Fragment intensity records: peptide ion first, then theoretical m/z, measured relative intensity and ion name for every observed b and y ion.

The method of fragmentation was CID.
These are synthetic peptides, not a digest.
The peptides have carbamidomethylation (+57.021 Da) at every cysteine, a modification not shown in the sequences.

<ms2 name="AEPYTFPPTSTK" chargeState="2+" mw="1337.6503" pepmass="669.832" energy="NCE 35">
<MZ>201.087 248.160 298.140 335.193 436.240 461.203 521.266 533.293 562.251 569.793 630.346 634.314 709.319 777.414 806.372 878.462 1004.472 1041.525 1091.504 1138.578 1192.552</MZ>
<h>5 1 2 4 1 7 2 25 30 999 124 5 72 41 3 30 6 5 2 41 8</h>
<label>"b2" "y2" "b3" "y3" "y4" "b4" "y9 2+" "y5" "b5" "y10 2+" "y6" "y11 2+" "b6" "y7" "b7" "y8" "b9" "y9" "b10" "y10" "b11"</label>
</ms2>

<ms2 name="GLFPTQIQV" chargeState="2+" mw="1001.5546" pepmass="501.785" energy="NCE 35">
<MZ>171.113 246.145 318.181 359.229 415.234 487.287 516.282 588.335 644.340 685.388 757.424 832.456 885.483 945.540</MZ>
<h>32 177 392 630 163 150 49 87 778 999 344 63 337 6</h>
<label>"b2" "y2" "b3" "y3" "b4" "y4" "b5" "y5" "b6" "y6" "b7" "y7" "b8" "y8"</label>
</ms2>

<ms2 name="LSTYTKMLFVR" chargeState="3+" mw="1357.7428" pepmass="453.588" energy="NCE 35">
<MZ>175.119 201.123 211.132 267.674 274.187 302.171 333.194 347.692 397.241 413.212 421.256 447.765 465.234 469.754 529.297 534.340 543.289 579.821 592.823 623.337 665.380 694.377 793.475 825.417 894.523 938.502 1085.570</MZ>
<h>9 155 14 18 28 3 30 17 23 27 196 148 5 44 235 69 13 999 4 687 48 15 15 29 1 7 1</h>
<label>"y1" "b2" "y3 2+" "y4 2+" "y2" "b3" "y5 2+" "b6 2+" "y6 2+" "b7 2+" "y3" "y7 2+" "b4" "b8 2+" "y8 2+" "y4" "b9 2+" "y9 2+" "b10 2+" "y10 2+" "y5" "b6" "y6" "b7" "y7" "b8" "b9"</label>
</ms2>

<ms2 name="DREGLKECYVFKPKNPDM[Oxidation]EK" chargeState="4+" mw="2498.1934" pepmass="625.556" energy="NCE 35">
<MZ>201.093 212.099 233.798 272.135 276.155 286.145 293.141 318.139 325.492 330.155 350.193 368.190 375.160 384.510 401.178 414.714 417.213 423.191 439.208 450.236 458.199 466.555 487.734 494.729 504.590 509.254 538.218 541.605 557.934 571.283 576.261 584.303 625.795 635.271 654.668 674.850 681.341 693.011 699.330 699.378 700.348 742.022 743.362 749.313 756.382 763.377 785.037 795.396 828.421 836.397 875.951 877.408 900.918 964.966 974.461 981.499 988.452 1021.508 1102.556 1112.530 1114.540 1151.515 1177.051 1192.590 1249.625 1250.583 1397.652 1511.756 1525.747</MZ>
<h>19 12 6 87 106 27 7 37 16 16 29 10 39 26 85 228 8 329 29 25 60 89 173 92 72 71 87 101 130 672 166 999 4 349 90 158 103 748 571 571 306 73 129 375 424 569 365 64 241 383 67 89 95 16 324 16 32 13 20 6 1 12 2 2 21 54 16 1 5</h>
<label>"b3 2+" "y3 2+" "b6 3+" "b2" "y2" "b5 2+" "y7 3+" "y5 2+" "y8 3+" "b8 3+" "b6 2+" "y9 3+" "y6 2+" "b9 3+" "b3" "b7 2+" "y10 3+" "y3" "y7 2+" "y11 3+" "b4" "b11 3+" "y8 2+" "b8 2+" "y12 3+" "b12 3+" "y4" "b13 3+" "y13 3+" "b5" "b9 2+" "b14 3+" "b10 2+" "y5" "b16 3+" "y11 2+" "y16 3+" "b17 3+" "b11 2+" "b6" "y17 3+" "b18 3+" "y18 3+" "y6" "y12 2+" "b12 2+" "b19 3+" "y19 3+" "b7" "y13 2+" "b14 2+" "y7" "y14 2+" "y15 2+" "y8" "b16 2+" "b8" "y16 2+" "y9" "b18 2+" "y18 2+" "b9" "b19 2+" "y19 2+" "y10" "b10" "b11" "y12" "b12"</label>
</ms2>

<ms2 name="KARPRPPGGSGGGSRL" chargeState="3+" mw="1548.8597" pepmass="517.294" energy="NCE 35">
<MZ>178.624 200.139 227.150 245.143 273.653 288.203 305.201 317.169 345.680 353.727 356.240 374.191 375.235 402.254 422.717 430.764 432.257 453.293 471.244 489.278 502.791 531.302 546.299 549.294 559.812 588.323 597.821 609.394 631.839 633.331 675.871 690.353 706.447 711.390 747.374 803.500 844.427 860.521 917.543 941.480 1097.581 1262.671</MZ>
<h>1 11 22 18 5 23 106 12 86 6 178 30 11 26 143 50 44 105 434 138 80 43 196 21 126 355 999 174 136 128 98 180 14 27 113 3 94 1 3 141 1 2</h>
<label>"b3 2+" "b2" "b4 2+" "y5 2+" "y6 2+" "y2" "b5 2+" "y7 2+" "y8 2+" "b6 2+" "b3" "y9 2+" "y3" "b7 2+" "y10 2+" "b8 2+" "y4" "b4" "y11 2+" "y5" "b10 2+" "b11 2+" "y6" "y12 2+" "b12 2+" "b13 2+" "y13 2+" "b5" "b14 2+" "y7" "y14 2+" "y8" "b6" "y15 2+" "y9" "b7" "y10" "b8" "b9" "y11" "y12" "b14"</label>
</ms2>

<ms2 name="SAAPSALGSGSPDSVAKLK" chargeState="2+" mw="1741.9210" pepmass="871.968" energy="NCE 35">
<MZ>260.197 327.166 388.292 414.198 459.329 485.235 501.285 558.397 573.312 598.320 629.854 645.429 655.341 665.372 708.888 742.373 757.415 760.456 792.933 798.915 799.394 828.452 857.509 886.427 944.541 983.479 1001.563 1088.595 1098.506 1145.616 1185.538 1258.700 1284.607 1329.737 1355.644 1416.769 1483.739 1513.822 1584.859 1596.823</MZ>
<h>9 8 18 9 39 31 4 15 6 62 14 132 16 29 10 31 999 8 287 13 26 18 189 28 82 11 164 149 47 556 6 183 24 47 30 25 32 59 1 19</h>
<label>"y2" "b4" "y3" "b5" "y4" "b6" "y10 2+" "y5" "y12 2+" "b7" "y13 2+" "y6" "b8" "y14 2+" "y15 2+" "b9" "y16 2+" "y7" "y17 2+" "b18 2+" "b10" "y18 2+" "y8" "b11" "y9" "b12" "y10" "y11" "b13" "y12" "b14" "y13" "b15" "y14" "b16" "y15" "b17" "y16" "y17" "b18"</label>
</ms2>

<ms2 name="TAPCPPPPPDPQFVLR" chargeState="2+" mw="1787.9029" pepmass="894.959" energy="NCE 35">
<MZ>270.145 288.203 387.271 430.175 486.269 527.228 534.795 583.322 624.281 631.848 662.398 680.375 721.334 759.451 760.390 808.916 818.387 844.435 874.478 915.439 971.531 1030.466 1068.584 1127.519 1165.636 1255.578 1262.689 1359.742 1402.646 1501.714 1519.773 1614.798 1616.825</MZ>
<h>1 2 1 12 2 9 13 94 8 25 1 999 10 110 38 681 2 7 2 1 6 37 23 1 40 2 69 114 2 4 6 6 2</h>
<label>"b3" "y2" "y3" "b4" "y8 2+" "b5" "y9 2+" "y10 2+" "b6" "y11 2+" "y5" "y12 2+" "b7" "y6" "y13 2+" "y14 2+" "b8" "y15 2+" "y7" "b9" "y8" "b10" "y9" "b11" "y10" "b12" "y11" "y12" "b13" "b14" "y13" "b15" "y14"</label>
</ms2>

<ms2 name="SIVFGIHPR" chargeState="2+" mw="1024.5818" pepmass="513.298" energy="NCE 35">
<MZ>175.119 201.123 272.172 290.172 300.192 363.706 409.231 413.240 426.242 447.260 469.782 504.282 522.315 579.336 617.366 726.405 754.425 825.473 851.477</MZ>
<h>89 229 662 51 238 281 383 979 67 86 101 999 199 653 140 794 269 435 22</h>
<label>"y1" "b2" "y2" "y5 2+" "b3" "y6 2+" "y3" "y7 2+" "b8 2+" "b4" "y8 2+" "b5" "y4" "y5" "b6" "y6" "b7" "y7" "b8"</label>
</ms2>

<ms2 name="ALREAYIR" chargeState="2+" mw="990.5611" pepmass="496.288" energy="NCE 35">
<MZ>175.119 185.128 271.158 288.203 341.230 352.690 404.227 409.232 451.266 460.769 470.272 522.303 541.309 651.346 704.373 807.447 817.457 920.531</MZ>
<h>442 96 81 77 273 46 115 42 231 87 284 466 167 609 642 18 999 5</h>
<label>"y1" "b2" "b5 2+" "y2" "b3" "b6 2+" "y6 2+" "b7 2+" "y3" "y7 2+" "b4" "y4" "b5" "y5" "b6" "y6" "b7" "y7"</label>
</ms2>

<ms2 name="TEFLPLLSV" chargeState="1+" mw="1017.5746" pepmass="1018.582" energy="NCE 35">
<MZ>318.202 378.166 431.286 491.250 528.339 588.303 641.423 701.387 788.492 814.471 901.503</MZ>
<h>4 58 24 63 815 25 104 342 152 999 619</h>
<label>"y3" "b3" "y4" "b4" "y5" "b5" "y6" "b6" "y7" "b7" "b8"</label>
</ms2>

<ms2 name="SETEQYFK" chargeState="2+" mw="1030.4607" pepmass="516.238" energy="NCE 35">
<MZ>147.113 217.082 294.181 318.130 408.200 447.172 457.245 472.722 575.231 585.303 714.346 738.294 815.393 885.362 944.436</MZ>
<h>8 253 63 45 68 18 60 18 29 65 115 45 999 99 2</h>
<label>"y1" "b2" "y2" "b3" "y6 2+" "b4" "y3" "y7 2+" "b5" "y4" "y5" "b6" "y6" "b7" "y7"</label>
</ms2>

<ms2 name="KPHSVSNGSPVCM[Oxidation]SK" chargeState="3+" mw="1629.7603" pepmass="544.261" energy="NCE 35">
<MZ>182.111 191.094 225.627 226.155 234.145 271.109 275.161 318.677 320.643 363.214 369.170 375.698 381.180 404.209 412.686 441.196 447.725 450.246 496.251 498.218 541.211 549.314 591.268 625.801 634.784 636.346 640.279 699.319 703.314 737.332 742.835 750.389 751.840 807.411 824.364 881.386 894.443 991.496 995.428 1082.460 1090.564 1181.529</MZ>
<h>1 1 3 77 5 2 3 4 2 7 751 18 12 46 45 17 999 4 35 8 3 4 3 10 8 10 45 9 201 675 26 23 13 26 14 12 213 1 1 1 1 1</h>
<label>"b3 2+" "y3 2+" "b4 2+" "b2" "y2" "y4 2+" "b5 2+" "b6 2+" "y5 2+" "b3" "y6 2+" "b7 2+" "y3" "b8 2+" "y7 2+" "y8 2+" "b9 2+" "b4" "b10 2+" "y9 2+" "y4" "b5" "y11 2+" "b12 2+" "y12 2+" "b6" "y5" "b13 2+" "y13 2+" "y6" "b14 2+" "b7" "y14 2+" "b8" "y7" "y8" "b9" "b10" "y9" "y10" "b11" "y11"</label>
</ms2>

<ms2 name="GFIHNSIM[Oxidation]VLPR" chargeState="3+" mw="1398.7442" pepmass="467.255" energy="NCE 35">
<MZ>175.119 193.132 205.097 228.124 242.666 272.172 285.145 316.183 318.181 328.661 372.725 385.203 385.256 416.241 455.240 458.721 484.324 508.255 541.792 564.797 569.283 598.334 613.324 631.360 656.315 671.869 744.444 769.399 916.435 1015.503</MZ>
<h>12 6 16 1 11 156 1 725 1 27 51 665 665 13 73 362 425 176 28 96 11 109 4 999 101 3 1 290 18 11</h>
<label>"y1" "y3 2+" "b2" "b4 2+" "y4 2+" "y2" "b5 2+" "y5 2+" "b3" "b6 2+" "y6 2+" "b7 2+" "y3" "y7 2+" "b4" "b8 2+" "y4" "b9 2+" "y9 2+" "b10 2+" "b5" "y10 2+" "b11 2+" "y5" "b6" "y11 2+" "y6" "b7" "b8" "b9"</label>
</ms2>